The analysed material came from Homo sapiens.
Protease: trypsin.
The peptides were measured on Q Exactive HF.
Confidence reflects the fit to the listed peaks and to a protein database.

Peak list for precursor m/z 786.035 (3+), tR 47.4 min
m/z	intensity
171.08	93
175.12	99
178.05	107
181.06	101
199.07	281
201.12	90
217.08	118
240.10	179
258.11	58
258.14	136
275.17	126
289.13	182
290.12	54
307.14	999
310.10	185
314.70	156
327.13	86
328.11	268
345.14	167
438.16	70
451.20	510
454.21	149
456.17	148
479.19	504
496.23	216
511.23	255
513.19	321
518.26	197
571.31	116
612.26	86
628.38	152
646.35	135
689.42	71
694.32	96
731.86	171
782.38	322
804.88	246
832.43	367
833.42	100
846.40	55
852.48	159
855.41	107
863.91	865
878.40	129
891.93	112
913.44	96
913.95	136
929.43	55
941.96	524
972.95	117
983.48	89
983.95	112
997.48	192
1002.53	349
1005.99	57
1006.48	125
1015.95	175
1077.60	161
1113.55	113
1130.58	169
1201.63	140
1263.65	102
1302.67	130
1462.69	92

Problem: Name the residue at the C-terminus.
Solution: Lysine [K].

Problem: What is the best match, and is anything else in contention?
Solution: ESEQGVYTC[+57.0215]TAQGIWKNEQK (prob. 0.99)

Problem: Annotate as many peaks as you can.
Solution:
- b2-H2O, 199.07
- b2, 217.08
- y2-NH3, 258.14
- y2, 275.17
- int(SEQ-H2O), 327.13
- b3-H2O, 328.11
- int(SEQ), 345.14
- b4-H2O, 456.17
- b5-H2O, 513.19
- y4, 518.26
- b6-H2O, 612.26
- y5, 646.35
- y12^2, 731.86
- y13^2, 782.38
- y6, 832.43
- y14-NH3^2, 855.41
- y14^2, 863.91
- y15^2, 913.44
- y16^2, 941.96
- y17-NH3^2, 997.48
- y8, 1002.53
- y17^2, 1005.99
- y17^2+i, 1006.48
- y9-NH3, 1113.55
- y9, 1130.58
- y10, 1201.63
- y11, 1302.67
- y12, 1462.69

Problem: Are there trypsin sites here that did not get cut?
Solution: 1, on the C-terminal side of K16.

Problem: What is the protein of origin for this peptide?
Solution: Complement C1r subcomponent (C1R, P00736), residues 421 to 440.